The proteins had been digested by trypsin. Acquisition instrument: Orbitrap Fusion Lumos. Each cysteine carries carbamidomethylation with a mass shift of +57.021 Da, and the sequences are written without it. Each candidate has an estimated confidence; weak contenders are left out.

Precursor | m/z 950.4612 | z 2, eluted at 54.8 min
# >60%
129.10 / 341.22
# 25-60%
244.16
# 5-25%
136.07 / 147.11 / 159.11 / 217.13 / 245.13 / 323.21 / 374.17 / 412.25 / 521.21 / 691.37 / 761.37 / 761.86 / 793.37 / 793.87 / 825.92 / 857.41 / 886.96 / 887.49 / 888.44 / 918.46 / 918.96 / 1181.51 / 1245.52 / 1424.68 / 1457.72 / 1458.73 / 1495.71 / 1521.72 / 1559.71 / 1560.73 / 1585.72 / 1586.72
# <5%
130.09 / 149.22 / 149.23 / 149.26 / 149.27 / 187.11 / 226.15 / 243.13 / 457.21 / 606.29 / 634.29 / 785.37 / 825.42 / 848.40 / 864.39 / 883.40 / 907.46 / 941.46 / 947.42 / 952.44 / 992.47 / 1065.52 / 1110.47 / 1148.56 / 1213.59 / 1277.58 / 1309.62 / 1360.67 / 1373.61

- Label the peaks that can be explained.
  147.11: y1 +K | 244.16: y2 +P | 341.22: y3 +P | 952.44: y8 | 1065.52: y9 +L | 1585.72: y13 | 857.41: y14++ +K | 187.11: b2 +SV | 412.25: b4 +KP | 1559.71: b13 | 129.10: y1-H2O | 130.09: y1-NH3 | 226.15: y2-H2O | 323.21: y3-H2O | 888.44: y8-CH4SO | 1148.56: y10-CH4SO | 1424.68: y12-CH4SO | 1521.72: y13-CH4SO | 848.40: y14-H2O++ | 1495.71: b13-CH4SO | 159.11: a2 | 918.46: precursor-CH4SO++ | 941.46: precursor-H2O++ | 374.17: internal PFE | 634.29: internal PFEM[Oxidation]L | 136.07: immonium Y | 918.96: precursor-CH4SO++ isotope | 1586.72: y13 isotope

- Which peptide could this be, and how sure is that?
  SVKPFEM[Oxidation]LTEM[Oxidation]YAPPK (prob. 0.99)

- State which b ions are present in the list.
  b2, b4 and b13.

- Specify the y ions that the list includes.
  y1, y2, y3, y8, y9, y13 and y14.

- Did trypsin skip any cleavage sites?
  Zero missed sites.